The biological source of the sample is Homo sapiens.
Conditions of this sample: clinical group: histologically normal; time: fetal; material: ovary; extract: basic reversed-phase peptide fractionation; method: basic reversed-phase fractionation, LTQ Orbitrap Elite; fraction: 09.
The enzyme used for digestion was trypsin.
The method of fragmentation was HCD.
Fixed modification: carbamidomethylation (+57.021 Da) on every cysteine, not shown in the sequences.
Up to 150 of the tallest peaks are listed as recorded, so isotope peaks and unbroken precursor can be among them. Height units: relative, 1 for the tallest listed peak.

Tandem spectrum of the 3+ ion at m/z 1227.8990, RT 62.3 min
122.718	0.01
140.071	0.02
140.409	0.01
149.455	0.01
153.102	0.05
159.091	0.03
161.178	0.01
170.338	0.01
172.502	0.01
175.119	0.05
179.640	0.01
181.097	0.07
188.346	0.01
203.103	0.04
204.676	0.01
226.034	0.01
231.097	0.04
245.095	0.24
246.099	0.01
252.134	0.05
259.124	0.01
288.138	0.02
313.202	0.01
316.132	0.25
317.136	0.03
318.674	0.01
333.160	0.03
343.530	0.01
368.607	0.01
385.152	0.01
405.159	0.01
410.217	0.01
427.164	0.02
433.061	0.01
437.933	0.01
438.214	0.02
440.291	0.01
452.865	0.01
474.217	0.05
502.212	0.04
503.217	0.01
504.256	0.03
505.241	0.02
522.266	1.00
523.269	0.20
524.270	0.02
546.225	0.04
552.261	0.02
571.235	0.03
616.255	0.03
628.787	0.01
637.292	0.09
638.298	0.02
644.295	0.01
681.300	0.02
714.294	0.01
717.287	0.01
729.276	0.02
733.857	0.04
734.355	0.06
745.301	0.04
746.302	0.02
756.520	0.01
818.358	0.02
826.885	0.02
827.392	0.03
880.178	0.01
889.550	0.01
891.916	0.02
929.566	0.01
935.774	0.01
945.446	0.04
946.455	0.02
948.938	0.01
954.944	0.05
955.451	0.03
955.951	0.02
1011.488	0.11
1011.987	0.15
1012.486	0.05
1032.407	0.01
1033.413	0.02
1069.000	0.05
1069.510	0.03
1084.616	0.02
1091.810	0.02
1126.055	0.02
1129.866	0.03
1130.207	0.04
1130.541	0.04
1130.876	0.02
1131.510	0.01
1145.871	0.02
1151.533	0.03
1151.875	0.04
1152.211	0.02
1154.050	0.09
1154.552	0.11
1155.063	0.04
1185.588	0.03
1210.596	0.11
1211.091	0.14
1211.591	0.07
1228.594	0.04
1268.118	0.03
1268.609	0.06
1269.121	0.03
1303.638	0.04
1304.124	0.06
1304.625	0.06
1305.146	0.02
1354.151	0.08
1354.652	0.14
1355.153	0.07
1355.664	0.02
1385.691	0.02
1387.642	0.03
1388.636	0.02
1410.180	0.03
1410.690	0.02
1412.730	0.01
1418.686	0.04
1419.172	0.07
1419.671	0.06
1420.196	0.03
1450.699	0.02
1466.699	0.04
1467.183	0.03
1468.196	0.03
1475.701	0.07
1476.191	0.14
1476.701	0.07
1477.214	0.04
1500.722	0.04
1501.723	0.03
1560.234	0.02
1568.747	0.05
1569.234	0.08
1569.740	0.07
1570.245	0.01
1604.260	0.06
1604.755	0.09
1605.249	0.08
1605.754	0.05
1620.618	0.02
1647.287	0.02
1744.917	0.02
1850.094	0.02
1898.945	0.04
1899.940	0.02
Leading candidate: TEPM[Oxidation]AWNETADLGLDIGAQGEPLGYRQDDPSYR, 0.99
Modified residues: oxidation on M4 | Monoisotopic mass: 3680.6689 Da | Precursor error: +1.7 ppm | Source protein: Catenin beta-1 (CTNNB1, P35222) | Taxon: Homo sapiens | Neutral mass: 3680.675 Da
Fragment ions:
y4: 522.266
internal PM[Oxidation]A: 316.132
internal PM[Oxidation]: 245.095
y4 iso1: 523.269
y18++ iso1: 1011.987
y27++ iso1: 1476.191
y22++ iso1: 1211.091
y25++ iso1: 1354.652
y22++: 1210.596
y18++: 1011.488
y21++ iso1: 1154.552
y29++ iso1: 1604.755
y21++: 1154.050
y5: 637.292
y25++: 1354.151
y29++ iso2: 1605.249
y22++ iso2: 1211.591
y27++: 1475.701
y25++ iso2: 1355.153
y27++ iso2: 1476.701
y23++ iso1: 1268.609
y29++: 1604.260
y12++ iso1: 734.355
y18++ iso2: 1012.486
y29++ iso3: 1605.754
y17++: 954.944
y1: 175.119
y19++: 1069.000
y28++: 1568.747
y21++ iso2: 1155.063
internal PM[Oxidation]AWNE: 745.301
y12++: 733.857
y12: 1466.699
y27++ iso3: 1477.214
a2: 203.103
b5: 546.225
b2: 231.097
internal PM[Oxidation]AW: 502.212
y26++: 1418.686
y24++: 1303.638
internal PM[Oxidation]AWN: 616.255
y4-H2O: 504.256
y26-NH3++: 1410.180
y19++ iso1: 1069.510
y23++: 1268.118
y17++ iso1: 955.451
y14++ iso1: 827.392
y23++ iso2: 1269.121
Imm-W: 159.091
internal PM[Oxidation]A iso1: 317.136
y27-NH3++: 1467.183
y4-NH3: 505.241
internal PM[Oxidation]AWNE iso1: 746.302
y25++ iso3: 1355.664
y26-NH3++ iso1: 1410.690
y14++: 826.885
y4 iso2: 524.270
y17++ iso2: 955.951
y5 iso1: 638.298
y28-NH3++: 1560.234
y10++: 628.787
internal PM[Oxidation] iso1: 246.099
b6-H2O: 714.294
internal PM[Oxidation]AW iso1: 503.217
internal M[Oxidation]AW: 405.159